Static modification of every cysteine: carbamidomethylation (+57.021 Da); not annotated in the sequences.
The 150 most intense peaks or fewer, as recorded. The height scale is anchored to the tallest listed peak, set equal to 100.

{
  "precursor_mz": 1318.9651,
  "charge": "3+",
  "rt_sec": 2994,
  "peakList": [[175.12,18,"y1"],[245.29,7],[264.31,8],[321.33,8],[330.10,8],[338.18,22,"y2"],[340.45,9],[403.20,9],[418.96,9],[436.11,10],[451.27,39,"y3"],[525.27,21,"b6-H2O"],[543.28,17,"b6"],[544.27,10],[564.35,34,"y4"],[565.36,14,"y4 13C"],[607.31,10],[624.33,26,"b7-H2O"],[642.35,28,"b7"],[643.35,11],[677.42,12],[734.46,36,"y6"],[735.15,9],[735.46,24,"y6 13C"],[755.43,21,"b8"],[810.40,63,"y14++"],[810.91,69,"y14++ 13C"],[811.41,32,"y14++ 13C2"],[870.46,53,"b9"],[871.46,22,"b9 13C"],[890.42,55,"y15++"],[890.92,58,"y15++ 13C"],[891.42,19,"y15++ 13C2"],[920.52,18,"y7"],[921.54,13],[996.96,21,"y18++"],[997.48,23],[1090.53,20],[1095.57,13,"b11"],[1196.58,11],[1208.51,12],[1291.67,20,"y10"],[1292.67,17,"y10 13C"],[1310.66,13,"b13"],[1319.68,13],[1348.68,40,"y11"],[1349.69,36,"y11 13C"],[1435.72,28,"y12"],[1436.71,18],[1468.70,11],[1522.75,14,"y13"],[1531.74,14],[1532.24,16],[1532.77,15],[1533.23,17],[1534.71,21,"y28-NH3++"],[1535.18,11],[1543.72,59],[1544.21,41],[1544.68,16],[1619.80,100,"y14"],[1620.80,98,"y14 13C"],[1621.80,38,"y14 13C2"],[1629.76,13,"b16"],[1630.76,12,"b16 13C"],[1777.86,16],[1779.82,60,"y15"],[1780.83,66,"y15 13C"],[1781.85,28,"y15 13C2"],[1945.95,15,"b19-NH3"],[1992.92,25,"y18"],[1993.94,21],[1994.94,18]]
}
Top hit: SAGVDLVLDPQSQSTMFSVGGVCPSSGPCNWGIILYR 99%
Modifications: only the fixed ones; Chemical formula: C172H268N46O55S3; Calculated monoisotopic mass: 3953.8750 Da; Error: -0.4 ppm; Intensity explained: 74%; Bond coverage: 20 of 36; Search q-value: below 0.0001; From protein: Bacterial extracellular solute-binding protein (FEAC_02050, A0A0D8FX36); Position in protein: 470-506; Order taken from the database: S1-L6, P10-Q11, S12-Q13, S14-M16, F17-V19, G20-V22, P28-N30, G32-I33

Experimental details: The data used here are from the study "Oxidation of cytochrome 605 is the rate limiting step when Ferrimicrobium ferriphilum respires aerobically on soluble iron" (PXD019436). Species: Ferrimicrobium acidiphilum DSM 19497. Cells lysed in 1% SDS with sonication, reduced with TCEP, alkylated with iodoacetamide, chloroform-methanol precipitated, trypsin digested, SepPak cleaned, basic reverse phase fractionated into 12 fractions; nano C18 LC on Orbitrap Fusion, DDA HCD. Recorded for this sample: strain: DSM 19497; material: cells. Enzymatic digestion was performed using trypsin. Mass spectrometer: Orbitrap Fusion. Fragmentation method: HCD.